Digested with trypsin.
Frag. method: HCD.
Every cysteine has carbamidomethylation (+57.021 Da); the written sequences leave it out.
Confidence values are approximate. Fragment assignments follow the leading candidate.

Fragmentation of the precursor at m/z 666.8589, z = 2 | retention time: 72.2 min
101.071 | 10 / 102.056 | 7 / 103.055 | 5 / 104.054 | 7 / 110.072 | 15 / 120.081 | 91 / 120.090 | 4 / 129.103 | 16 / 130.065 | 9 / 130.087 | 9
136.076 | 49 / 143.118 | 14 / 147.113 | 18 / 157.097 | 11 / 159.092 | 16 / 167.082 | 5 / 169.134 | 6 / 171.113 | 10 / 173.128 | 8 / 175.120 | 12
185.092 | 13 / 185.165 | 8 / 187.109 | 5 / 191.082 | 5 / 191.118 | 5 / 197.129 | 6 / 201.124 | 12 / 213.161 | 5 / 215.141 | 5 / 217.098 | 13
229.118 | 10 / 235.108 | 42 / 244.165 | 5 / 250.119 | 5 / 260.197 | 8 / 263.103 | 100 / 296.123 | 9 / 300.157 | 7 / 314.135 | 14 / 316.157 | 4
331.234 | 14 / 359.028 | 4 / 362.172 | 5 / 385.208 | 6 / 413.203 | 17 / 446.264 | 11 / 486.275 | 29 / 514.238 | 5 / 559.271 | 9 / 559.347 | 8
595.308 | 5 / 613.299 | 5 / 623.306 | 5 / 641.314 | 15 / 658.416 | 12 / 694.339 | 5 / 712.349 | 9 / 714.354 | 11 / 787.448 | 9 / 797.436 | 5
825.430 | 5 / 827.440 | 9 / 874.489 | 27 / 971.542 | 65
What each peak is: [(147.11, "y1"), (260.20, "y2"), (331.23, "y3"), (446.26, "y4"), (559.35, "y5"), (658.42, "y6"), (874.49, "y8"), (971.54, "y9"), (486.28, "y9++"), (263.10, "b2"), (362.17, "b3"), (129.10, "y1-H2O"), (130.09, "y1-NH3"), (235.11, "a2"), (157.10, "internal-PS-CO"), (167.08, "internal-PS-H2O"), (169.13, "internal-VP-CO"), (185.09, "internal-PS"), (185.17, "internal-VL-CO"), (197.13, "internal-VP"), (201.12, "internal-EV-CO"), (213.16, "internal-VL"), (229.12, "internal-EV"), (296.12, "internal-PSE-H2O"), (300.16, "internal-LDA"), (314.14, "internal-PSE"), (413.20, "internal-VPSE"), (641.31, "internal-PSEVLD"), (102.06, "E immonium"), (120.08, "F immonium")]
Interpretation: FDVPSEVLDALK
Posterior probability: 0.99
Mods: none
Chemical formula: C61H97N13O20
Error: +4.5 ppm
Share of listed intensity explained: 67%
Neutral mass: 1331.703 Da
Residues the ladder does not order: F1-D2, S5-E6